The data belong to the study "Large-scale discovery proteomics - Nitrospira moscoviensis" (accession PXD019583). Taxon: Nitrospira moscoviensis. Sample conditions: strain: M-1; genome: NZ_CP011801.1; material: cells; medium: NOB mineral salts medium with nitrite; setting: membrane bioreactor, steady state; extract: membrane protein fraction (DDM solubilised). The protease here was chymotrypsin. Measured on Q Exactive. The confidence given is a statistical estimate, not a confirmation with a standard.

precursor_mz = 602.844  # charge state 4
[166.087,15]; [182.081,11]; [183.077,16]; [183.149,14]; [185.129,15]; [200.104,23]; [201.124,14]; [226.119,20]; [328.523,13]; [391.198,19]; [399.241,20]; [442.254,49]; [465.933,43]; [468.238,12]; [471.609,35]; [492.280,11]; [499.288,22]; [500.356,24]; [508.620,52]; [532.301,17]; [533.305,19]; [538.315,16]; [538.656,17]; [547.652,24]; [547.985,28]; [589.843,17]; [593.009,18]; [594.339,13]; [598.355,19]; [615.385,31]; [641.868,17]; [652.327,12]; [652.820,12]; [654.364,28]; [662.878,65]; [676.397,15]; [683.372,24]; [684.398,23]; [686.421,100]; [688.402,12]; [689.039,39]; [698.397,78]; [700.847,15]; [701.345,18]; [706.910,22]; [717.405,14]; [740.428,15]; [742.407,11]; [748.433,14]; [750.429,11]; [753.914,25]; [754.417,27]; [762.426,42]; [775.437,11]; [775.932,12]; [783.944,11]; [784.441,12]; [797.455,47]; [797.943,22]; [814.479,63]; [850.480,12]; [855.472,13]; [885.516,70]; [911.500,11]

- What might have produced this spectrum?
    LQRRSRGEVLEAQAQADRLVL 0.99

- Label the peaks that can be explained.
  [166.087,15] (?); [182.081,11] (?); [183.077,16] (?); [183.149,14] (?); [185.129,15] (?); [200.104,23] (int(AQ)); [201.124,14] (?); [226.119,20] (?); [328.523,13] (b8+++); [391.198,19] (?); [399.241,20] (?); [442.254,49] (b11+++); [465.933,43] (b12+++); [468.238,12] (?); [471.609,35] (?); [492.280,11] (b8++); [499.288,22] (?); [500.356,24] (y4); [508.620,52] (b13+++); [532.301,17] (b14+++); [533.305,19] (b9-NH3++); [538.315,16] (?); [538.656,17] (?); [547.652,24] (?); [547.985,28] (?); [589.843,17] (b10-NH3++); [593.009,18] (?); [594.339,13] (?); [598.355,19] (b10++); [615.385,31] (y5); [641.868,17] (?); [652.327,12] (?); [652.820,12] (?); [654.364,28] (b11-NH3++); [662.878,65] (b11++); [676.397,15] (?); [683.372,24] (?); [684.398,23] (?); [686.421,100] (y6); [688.402,12] (?); [689.039,39] (b18+++); [698.397,78] (b12++); [700.847,15] (?); [701.345,18] (?); [706.910,22] (?); [717.405,14] (?); [740.428,15] (?); [742.407,11] (?); [748.433,14] (?); [750.429,11] (?); [753.914,25] (b13-NH3++); [754.417,27] (b13-NH3++ isotope); [762.426,42] (b13++); [775.437,11] (?); [775.932,12] (?); [783.944,11] (?); [784.441,12] (?); [797.455,47] (y7-NH3); [797.943,22] (b14++); [814.479,63] (y7); [850.480,12] (?); [855.472,13] (?); [885.516,70] (y8); [911.500,11] (?)

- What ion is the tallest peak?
  m/z 686.421 is due to y6, that is, the last 6 residues (ADRLVL), charge 1+.